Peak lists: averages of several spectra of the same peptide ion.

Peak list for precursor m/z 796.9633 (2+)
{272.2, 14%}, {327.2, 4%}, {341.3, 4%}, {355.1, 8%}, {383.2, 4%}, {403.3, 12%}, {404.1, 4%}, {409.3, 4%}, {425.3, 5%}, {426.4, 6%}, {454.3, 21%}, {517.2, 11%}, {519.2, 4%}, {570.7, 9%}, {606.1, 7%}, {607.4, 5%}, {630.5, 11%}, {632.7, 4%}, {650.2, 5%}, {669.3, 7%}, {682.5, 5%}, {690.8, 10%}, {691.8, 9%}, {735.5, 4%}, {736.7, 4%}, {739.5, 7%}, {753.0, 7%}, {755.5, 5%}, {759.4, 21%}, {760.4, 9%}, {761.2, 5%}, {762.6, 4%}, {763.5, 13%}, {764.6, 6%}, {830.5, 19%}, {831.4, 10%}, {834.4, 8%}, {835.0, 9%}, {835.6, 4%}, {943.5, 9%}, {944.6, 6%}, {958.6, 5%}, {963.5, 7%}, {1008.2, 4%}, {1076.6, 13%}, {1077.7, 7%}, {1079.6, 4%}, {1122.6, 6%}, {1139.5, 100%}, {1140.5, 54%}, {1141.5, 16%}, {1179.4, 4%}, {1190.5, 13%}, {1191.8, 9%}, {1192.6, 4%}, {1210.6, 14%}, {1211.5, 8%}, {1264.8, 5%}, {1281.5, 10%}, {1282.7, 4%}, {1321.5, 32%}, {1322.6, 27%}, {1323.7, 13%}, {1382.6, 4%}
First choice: VIVAAPVIAELNMPR (99%)
Calculated monoisotopic mass: 1591.9120 Da | Explained intensity: 75% | Cleavages seen: 11 of 14 | From protein: Alpha-2-macroglobulin (yfhM, P76578) | Taxon: Escherichia coli | Residues whose order the peaks leave open: V1-I2, P6-V7, P14-R15
What each peak is: y2 = 272.2 | b4 = 383.2 | y3 = 403.3 | y3 iso1 = 404.1 | a5 = 426.4 | b5 = 454.3 | y4 = 517.2 | y10²⁺ = 570.7 | y11²⁺ = 606.1 | y5 = 630.5 | y13²⁺ = 690.8 | a8 = 735.5 | y6 = 759.4 | y6 iso1 = 760.4 | b8 = 763.5 | b8 iso1 = 764.6 | y7 = 830.5 | y7 iso1 = 831.4 | b9 = 834.4 | y8 = 943.5 | y8 iso1 = 944.6 | b10 = 963.5 | b11 = 1076.6 | b11 iso1 = 1077.7 | y10-NH3 = 1122.6 | y10 = 1139.5 | y10 iso1 = 1140.5 | b12 = 1190.5 | y11 = 1210.6 | y11 iso1 = 1211.5 | y12-NH3 = 1264.8 | y12 = 1281.5 | y12 iso1 = 1282.7 | b13 = 1321.5 | b13 iso1 = 1322.6

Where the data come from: The material is from Escherichia coli. The technique used to fragment the peptides was CID. MS2 resolution: low (0.5 m/z tolerance).